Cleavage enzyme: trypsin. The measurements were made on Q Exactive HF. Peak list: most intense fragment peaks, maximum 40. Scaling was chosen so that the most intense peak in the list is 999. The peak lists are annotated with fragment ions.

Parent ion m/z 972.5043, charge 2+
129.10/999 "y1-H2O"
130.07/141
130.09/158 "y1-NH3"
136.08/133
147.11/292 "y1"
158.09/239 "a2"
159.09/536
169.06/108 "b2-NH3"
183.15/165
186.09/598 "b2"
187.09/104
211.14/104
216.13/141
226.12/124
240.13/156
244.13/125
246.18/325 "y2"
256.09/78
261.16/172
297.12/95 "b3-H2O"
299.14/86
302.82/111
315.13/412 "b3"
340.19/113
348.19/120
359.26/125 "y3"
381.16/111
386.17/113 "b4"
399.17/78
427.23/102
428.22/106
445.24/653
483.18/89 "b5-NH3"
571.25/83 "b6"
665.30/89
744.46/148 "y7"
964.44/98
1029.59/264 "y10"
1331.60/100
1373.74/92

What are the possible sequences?
NAEANADTKGLDTGNLIVK, 0.99

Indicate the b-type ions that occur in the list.
b2, b3, b4 and b6.